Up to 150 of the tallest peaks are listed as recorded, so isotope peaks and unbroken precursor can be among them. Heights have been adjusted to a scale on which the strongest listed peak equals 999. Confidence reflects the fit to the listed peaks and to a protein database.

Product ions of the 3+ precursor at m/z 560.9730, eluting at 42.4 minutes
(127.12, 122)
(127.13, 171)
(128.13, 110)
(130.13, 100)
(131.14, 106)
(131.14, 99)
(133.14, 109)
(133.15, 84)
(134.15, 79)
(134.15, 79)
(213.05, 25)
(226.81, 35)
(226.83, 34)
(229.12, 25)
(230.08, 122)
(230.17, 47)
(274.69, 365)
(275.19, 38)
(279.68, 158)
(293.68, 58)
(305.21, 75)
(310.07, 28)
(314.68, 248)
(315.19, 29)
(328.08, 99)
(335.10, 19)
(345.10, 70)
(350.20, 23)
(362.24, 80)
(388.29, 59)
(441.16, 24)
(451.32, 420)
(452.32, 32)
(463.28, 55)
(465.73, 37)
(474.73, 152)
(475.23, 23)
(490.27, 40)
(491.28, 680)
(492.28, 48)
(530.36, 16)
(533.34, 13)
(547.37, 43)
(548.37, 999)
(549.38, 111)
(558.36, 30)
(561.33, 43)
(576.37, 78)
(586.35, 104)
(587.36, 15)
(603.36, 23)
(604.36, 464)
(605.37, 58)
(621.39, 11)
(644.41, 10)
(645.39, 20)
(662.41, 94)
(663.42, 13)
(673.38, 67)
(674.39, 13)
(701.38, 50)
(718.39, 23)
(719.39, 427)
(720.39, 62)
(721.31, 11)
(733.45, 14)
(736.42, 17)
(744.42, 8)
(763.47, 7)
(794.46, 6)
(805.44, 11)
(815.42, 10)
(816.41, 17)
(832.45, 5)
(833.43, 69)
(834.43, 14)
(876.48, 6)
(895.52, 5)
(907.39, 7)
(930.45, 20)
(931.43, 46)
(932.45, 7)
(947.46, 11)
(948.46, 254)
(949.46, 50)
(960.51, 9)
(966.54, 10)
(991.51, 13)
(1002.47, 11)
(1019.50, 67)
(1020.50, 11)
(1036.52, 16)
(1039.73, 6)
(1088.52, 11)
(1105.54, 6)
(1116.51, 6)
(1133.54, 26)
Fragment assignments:
548.37 y_2
491.28 b_2
604.36 b_3
719.39 b_4
451.32 y_1
274.69 y_2^2
948.46 b_6
127.13 reporter ion
230.08 internal-DN
127.12 reporter ion
549.38 y_2+i
128.13 reporter ion
133.14 reporter ion
131.14 reporter ion
586.35 b_3-18
130.13 reporter ion
131.14 reporter ion
662.41 y_3
133.15 reporter ion
362.24 b_1
134.15 reporter ion
134.15 reporter ion
576.37 a_3
305.21 tag ion
345.10 internal-DND
833.43 b_5
1019.50 b_7
720.39 b_4+i
605.37 b_3+i
463.28 a_2
949.46 b_6+i
701.38 b_4-18
492.28 b_2+i
931.43 b_6-17
275.19 y_2^2+i
452.32 y_1+i
1133.54 b_8
229.12 internal-ID
930.45 b_6-18
645.39 y_3-17
816.41 b_5-17
530.36 y_2-18
587.36 b_3-18+i
733.45 y_4
834.43 b_5+i
991.51 a_7
663.42 y_3+i
1002.47 b_7-17
1020.50 b_7+i
805.44 a_5
815.42 b_5-18
644.41 y_3-18
1105.54 a_8
1116.51 b_8-17
ID: [TMTpro]-GEIDNDANPK[TMTpro] - 0.99
Chemical formula: C59[13C]14H119N15[15N]4O25
Calculated mass: 1679.8976 Da
Bonds covered: 9 of 9
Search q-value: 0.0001
Taxon: Bdellovibrio bacteriovorus

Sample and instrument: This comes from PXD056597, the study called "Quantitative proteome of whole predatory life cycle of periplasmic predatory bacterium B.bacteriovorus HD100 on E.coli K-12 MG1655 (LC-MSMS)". Sample origin: Bdellovibrio bacteriovorus HD100. For digestion, trypsin was used. The instrument used was Orbitrap Fusion Lumos.